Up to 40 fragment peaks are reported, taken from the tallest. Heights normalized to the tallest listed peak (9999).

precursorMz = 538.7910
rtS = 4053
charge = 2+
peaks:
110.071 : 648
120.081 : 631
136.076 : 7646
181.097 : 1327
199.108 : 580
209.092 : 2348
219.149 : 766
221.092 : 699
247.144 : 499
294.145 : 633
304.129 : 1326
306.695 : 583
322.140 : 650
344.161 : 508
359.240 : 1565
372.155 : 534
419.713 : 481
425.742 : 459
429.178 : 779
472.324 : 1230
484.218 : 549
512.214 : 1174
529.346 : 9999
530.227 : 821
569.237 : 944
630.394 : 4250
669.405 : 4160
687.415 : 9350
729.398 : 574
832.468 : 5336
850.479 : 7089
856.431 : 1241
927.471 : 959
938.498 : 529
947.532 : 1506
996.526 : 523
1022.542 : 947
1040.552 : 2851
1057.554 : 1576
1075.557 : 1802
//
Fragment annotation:
| m/z | ion |
|---|---|
| 136.076 | imm Y |
| 199.108 | a(2) |
| 209.092 | b(2)-H2O |
| 221.092 | int. YG |
| 304.129 | int. YGT-H2O |
| 306.695 | y(6)-H2O^2 |
| 322.140 | int. YGT |
| 359.240 | y(3) |
| 372.155 | b(3)-H2O |
| 425.742 | y(8)^2 |
| 429.178 | b(4)-H2O |
| 472.324 | y(4) |
| 529.346 | y(5) |
| 530.227 | b(5)-H2O |
| 630.394 | y(6) |
| 669.405 | y(7)-H2O |
| 687.415 | y(7) |
| 832.468 | y(8)-H2O |
| 850.479 | y(8) |
| 856.431 | b(8)-H2O |
| 927.471 | b(9)-H2O |
| 947.532 | y(9) |
Plausible peptides:
* EPYGTGLRAL 0.99
PTMs: none | Formula: C48H77N13O15 | Cleavages seen: 7 of 9 | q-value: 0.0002 | Source protein: KN motif and ankyrin repeat domain-containing protein 2 (KANK2, Q63ZY3)

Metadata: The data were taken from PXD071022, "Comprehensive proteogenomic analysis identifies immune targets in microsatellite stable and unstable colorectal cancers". Organism of origin: Homo sapiens. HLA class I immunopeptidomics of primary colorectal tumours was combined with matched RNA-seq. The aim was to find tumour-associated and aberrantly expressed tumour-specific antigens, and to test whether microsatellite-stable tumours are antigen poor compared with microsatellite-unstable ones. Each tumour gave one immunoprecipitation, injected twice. Digestion protocol: none (no protease). What were the spectra measured on? Orbitrap Ascend.